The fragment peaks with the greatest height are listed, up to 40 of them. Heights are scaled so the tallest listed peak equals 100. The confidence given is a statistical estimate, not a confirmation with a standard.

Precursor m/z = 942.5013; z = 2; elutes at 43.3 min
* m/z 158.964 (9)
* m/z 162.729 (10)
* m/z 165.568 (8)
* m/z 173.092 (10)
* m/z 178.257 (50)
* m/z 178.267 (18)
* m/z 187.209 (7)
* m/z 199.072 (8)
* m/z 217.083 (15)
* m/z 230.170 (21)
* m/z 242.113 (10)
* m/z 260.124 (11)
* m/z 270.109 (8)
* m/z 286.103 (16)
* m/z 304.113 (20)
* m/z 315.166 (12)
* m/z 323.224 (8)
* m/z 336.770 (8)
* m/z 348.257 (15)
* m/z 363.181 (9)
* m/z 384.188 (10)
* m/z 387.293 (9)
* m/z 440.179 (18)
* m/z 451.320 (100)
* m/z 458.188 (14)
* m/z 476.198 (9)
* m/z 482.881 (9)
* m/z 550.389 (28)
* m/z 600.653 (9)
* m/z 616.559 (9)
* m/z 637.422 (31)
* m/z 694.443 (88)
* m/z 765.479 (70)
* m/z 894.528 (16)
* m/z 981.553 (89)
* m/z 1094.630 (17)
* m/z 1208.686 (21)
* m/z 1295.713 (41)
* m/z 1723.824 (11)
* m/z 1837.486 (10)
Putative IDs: {"TASESISNLSEAGSVK[TMTpro]": "high"}
Modifications: a TMTpro tag on K16; Monoisotopic mass: 1882.9808 Da; Bond coverage: 13 of 15; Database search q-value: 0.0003; Protein: CAP-Gly domain-containing linker protein 1 (Clip1, Q922J3); Species: Mus musculus; Precursor neutral mass: 1882.988 Da; Residues whose order the peaks leave open: T1-A2, E4-S5
Ion assignments:
451.320  y1
550.389  y2
637.422  y3
694.443  y4
765.479  y5
894.528  y6
981.553  y7
1094.630  y8
1208.686  y9
1295.713  y10
173.092  b2
260.124  b3
476.198  b5
242.113  b3-H2O
458.188  b5-H2O
199.072  int. SE-H2O
217.083  int. SE
286.103  int. SES-H2O
304.113  int. SES
315.166  int. ISN

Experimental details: Taxonomy: Mus musculus. The proteins had been digested by trypsin. Data were collected with HCD fragmentation on Orbitrap Fusion Lumos.